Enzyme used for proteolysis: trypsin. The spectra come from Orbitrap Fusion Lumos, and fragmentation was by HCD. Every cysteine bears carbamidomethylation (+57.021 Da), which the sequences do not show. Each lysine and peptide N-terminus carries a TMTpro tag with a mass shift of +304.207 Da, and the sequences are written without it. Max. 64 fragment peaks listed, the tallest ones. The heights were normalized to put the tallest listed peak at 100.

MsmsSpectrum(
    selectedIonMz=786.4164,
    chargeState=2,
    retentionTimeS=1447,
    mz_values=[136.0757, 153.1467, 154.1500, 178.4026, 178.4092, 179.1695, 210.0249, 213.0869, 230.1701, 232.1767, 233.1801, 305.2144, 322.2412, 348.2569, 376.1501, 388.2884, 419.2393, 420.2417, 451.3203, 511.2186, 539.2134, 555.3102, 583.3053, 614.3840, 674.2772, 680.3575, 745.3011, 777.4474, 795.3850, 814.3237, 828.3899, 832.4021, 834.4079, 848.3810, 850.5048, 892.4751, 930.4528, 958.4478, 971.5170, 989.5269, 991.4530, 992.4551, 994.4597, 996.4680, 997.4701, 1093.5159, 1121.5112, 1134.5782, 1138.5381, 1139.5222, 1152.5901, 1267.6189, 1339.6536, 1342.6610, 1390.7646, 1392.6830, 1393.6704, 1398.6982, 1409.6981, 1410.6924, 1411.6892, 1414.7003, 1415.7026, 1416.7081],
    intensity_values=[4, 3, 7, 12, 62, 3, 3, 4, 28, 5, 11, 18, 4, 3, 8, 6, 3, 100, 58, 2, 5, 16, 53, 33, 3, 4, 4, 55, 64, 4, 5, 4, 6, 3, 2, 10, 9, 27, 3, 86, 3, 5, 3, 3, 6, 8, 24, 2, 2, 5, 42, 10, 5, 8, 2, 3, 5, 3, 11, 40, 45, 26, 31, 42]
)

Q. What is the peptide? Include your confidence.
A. DYPDYYK (prob. 99%)

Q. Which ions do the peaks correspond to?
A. b1 at 420.24 | y5 at 989.53 | b4 at 795.39 | y1 at 451.32 | y3 at 777.45 | b2 at 583.31 | y6 at 1152.59 | y2 at 614.38 | b5 at 958.45 | b6 at 1121.51 | cleaved tag at 305.21 | a2 at 555.31 | y4 at 892.48 | a5 at 930.45 | YPD internal at 376.15 | a6 at 1093.52 | YPDY internal at 539.21 | b3 at 680.36 | Imm-Y at 136.08 | PD internal at 213.09 | y5-H2O at 971.52 | y6-H2O at 1134.58

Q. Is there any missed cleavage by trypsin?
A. No site was missed.